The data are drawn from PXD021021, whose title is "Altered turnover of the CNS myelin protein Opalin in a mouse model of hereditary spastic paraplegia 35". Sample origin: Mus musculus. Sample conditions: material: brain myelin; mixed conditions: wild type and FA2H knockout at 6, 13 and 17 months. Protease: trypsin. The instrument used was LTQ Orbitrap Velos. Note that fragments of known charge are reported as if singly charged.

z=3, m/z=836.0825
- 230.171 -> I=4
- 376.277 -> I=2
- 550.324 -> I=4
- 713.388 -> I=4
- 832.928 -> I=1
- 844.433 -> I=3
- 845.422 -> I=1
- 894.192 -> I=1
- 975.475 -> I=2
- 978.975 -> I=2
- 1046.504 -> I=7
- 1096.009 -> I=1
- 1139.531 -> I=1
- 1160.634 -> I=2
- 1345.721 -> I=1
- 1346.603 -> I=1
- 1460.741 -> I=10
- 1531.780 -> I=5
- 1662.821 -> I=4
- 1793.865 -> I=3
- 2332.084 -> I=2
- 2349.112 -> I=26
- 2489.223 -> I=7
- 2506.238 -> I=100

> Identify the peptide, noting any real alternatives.
[+229.1629]-SENK[+229.1629]NEGQDAMMYC[+71.0371]K[+229.1629]
Probability: 0.99
Other possibilities: none

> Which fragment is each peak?
376.277: y1, 550.324: y2, 713.388: y3, 844.433: y4, 975.475: y5, 1046.504: y6, 1346.603: y9, 1160.634: b6, 1345.721: b8, 1460.741: b9, 1531.780: b10, 1662.821: b11, 1793.865: b12, 978.975: b13^2, 2506.238: p, 230.171: whole tag

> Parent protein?
Neuroplastin (Nptn, P97300), residues 245 to 259.

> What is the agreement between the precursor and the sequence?
The error is -0.6 ppm, given a calculated m/z of 836.0830.

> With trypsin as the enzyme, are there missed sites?
1, on the C-terminal side of K4.